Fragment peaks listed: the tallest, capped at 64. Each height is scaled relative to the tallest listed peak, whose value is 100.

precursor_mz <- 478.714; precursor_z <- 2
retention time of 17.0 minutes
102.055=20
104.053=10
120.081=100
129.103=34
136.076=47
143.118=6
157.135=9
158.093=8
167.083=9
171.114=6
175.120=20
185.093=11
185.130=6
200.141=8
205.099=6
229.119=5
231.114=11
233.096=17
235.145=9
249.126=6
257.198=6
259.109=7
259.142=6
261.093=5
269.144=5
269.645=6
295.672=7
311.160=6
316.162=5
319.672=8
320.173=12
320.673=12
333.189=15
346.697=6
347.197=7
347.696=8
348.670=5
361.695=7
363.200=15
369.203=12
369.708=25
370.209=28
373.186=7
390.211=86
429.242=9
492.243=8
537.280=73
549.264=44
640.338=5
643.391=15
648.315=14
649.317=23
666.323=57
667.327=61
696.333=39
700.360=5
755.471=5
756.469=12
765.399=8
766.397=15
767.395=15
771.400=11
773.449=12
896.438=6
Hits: {"EMFGESTR": "98%"}
Mods: none; Elemental formula: C39H61N11O15S; Bonds covered: 5 of 7; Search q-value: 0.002; Neutral mass: 955.413 Da; Order not fixed by the main ion series: E1-M2, S6-T7
Peak identities:
102.055=20 "a1"
104.053=10 "imm. M"
120.081=100 "imm. F"
129.103=34 "?"
136.076=47 "?"
143.118=6 "?"
157.135=9 "?"
158.093=8 "y1-NH3"
167.083=9 "?"
171.114=6 "?"
175.120=20 "y1"
185.093=11 "?"
185.130=6 "?"
200.141=8 "?"
205.099=6 "?"
229.119=5 "?"
231.114=11 "?"
233.096=17 "a2"
235.145=9 "?"
249.126=6 "?"
257.198=6 "?"
259.109=7 "?"
259.142=6 "y2-NH3"
261.093=5 "b2"
269.144=5 "?"
269.645=6 "?"
295.672=7 "?"
311.160=6 "?"
316.162=5 "?"
319.672=8 "?"
320.173=12 "?"
320.673=12 "?"
333.189=15 "?"
346.697=6 "?"
347.197=7 "?"
347.696=8 "?"
348.670=5 "y6^2"
361.695=7 "?"
363.200=15 "y3"
369.203=12 "?"
369.708=25 "?"
370.209=28 "?"
373.186=7 "?"
390.211=86 "?"
429.242=9 "?"
492.243=8 "y4"
537.280=73 "?"
549.264=44 "y5"
640.338=5 "?"
643.391=15 "?"
648.315=14 "?"
649.317=23 "?"
666.323=57 "?"
667.327=61 "?"
696.333=39 "y6"
700.360=5 "?"
755.471=5 "?"
756.469=12 "?"
765.399=8 "?"
766.397=15 "?"
767.395=15 "?"
771.400=11 "?"
773.449=12 "?"
896.438=6 "?"
Probable co-eluting peptide: KKDMYVEFGGTR (3+), giving b2 257.198, y3 333.189, y4 390.211, y5 537.280, y6 666.323, b6 765.399

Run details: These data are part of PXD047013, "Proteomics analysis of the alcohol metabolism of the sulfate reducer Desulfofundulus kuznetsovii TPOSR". The sample was sourced from Desulfofundulus sp. TPOSR. Conditions of this sample: strain: TPOSR (DSM 110707); genome: GCF_011393055.1; material: cells; treatment: lactate (20 mM) as electron donor; time: mid-exponential phase. Digest: trypsin. How were the spectra acquired? On Orbitrap Exploris 480, using HCD.